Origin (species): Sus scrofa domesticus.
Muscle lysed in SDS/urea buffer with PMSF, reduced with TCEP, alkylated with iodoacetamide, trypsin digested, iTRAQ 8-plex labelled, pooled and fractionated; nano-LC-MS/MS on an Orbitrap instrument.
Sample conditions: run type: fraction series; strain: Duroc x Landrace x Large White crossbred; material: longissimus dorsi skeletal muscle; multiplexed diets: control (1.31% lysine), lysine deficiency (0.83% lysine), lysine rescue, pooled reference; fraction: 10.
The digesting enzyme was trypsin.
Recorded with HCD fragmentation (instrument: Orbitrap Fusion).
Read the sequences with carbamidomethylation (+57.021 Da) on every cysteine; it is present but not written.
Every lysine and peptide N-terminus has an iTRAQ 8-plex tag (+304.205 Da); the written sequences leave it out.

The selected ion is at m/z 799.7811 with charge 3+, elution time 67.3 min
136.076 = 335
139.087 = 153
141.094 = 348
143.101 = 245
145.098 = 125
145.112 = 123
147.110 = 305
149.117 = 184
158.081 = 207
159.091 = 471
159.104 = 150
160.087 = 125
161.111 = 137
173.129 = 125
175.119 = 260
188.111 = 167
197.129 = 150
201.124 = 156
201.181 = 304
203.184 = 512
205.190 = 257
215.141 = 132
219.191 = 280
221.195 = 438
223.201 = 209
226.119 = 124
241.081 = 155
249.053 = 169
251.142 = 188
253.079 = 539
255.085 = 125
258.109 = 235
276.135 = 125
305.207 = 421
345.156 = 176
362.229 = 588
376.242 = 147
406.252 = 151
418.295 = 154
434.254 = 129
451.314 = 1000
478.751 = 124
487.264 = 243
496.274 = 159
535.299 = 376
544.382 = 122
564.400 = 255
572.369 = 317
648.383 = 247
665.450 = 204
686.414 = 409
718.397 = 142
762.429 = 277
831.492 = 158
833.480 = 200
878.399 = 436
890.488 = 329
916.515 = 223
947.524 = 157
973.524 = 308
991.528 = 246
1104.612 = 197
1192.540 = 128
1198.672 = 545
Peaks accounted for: y1+ (451.314) | y2+ (564.400) | y3+ (665.450) | b1+ (406.252) | b2+ (535.299) | b3+ (648.383) | b4+ (762.429) | b5+ (890.488) | b6+ (991.528) | b7+ (1104.612) | b6-H2O+ (973.524)
Sequence: TELNQTIQELEETLK - 0.99
PTMs: only the fixed ones
Elemental formula: C90[13C]14H177N25[15N]2O36
Intensity explained: 22%
Bond coverage: 10 of 14
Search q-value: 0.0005
Residues whose order the peaks leave open: Q8-E12